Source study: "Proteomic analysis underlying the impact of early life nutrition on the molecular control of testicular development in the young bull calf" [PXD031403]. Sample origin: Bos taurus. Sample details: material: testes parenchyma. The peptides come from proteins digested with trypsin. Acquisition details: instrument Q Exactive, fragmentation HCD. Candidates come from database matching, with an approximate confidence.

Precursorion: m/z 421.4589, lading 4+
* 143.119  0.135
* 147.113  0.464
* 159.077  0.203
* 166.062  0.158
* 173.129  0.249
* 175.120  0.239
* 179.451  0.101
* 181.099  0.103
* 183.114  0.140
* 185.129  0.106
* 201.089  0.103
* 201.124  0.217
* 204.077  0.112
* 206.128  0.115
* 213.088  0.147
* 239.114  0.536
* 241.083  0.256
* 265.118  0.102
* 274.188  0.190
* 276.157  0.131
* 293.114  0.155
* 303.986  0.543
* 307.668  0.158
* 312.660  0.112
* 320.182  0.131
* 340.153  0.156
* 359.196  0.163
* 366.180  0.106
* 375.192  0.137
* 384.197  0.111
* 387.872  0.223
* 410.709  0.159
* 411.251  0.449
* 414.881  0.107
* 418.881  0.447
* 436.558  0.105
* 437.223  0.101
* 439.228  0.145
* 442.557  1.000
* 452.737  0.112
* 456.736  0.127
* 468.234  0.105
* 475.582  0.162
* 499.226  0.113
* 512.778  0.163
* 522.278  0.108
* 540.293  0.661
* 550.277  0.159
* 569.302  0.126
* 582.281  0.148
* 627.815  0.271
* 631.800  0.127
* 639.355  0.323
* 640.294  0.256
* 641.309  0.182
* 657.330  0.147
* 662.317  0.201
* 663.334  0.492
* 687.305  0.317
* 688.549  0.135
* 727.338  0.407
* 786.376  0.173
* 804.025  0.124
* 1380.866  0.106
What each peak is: 175.120: y1, 206.128: y3 2+, 241.083: b2-H2O, 274.188: y2, 320.182: y5 2+, 340.153: b3-H2O, 366.180: int VEH, 411.251: y3, 418.881: y10 3+, 442.557: y11 3+, 475.582: y12 3+, 522.278: y4-H2O, 540.293: y4, 627.815: y10 2+, 639.355: y5, 663.334: y11 2+
Peptide call: EEVASRDQEVEHVR, very high
Modified residues: none; Error: +2.7 ppm; Cleavages seen: 8 of 13; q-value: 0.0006; From protein: Cingulin (CGN, F1MYN2); Species: Bos taurus; Order taken from the database: S5-E9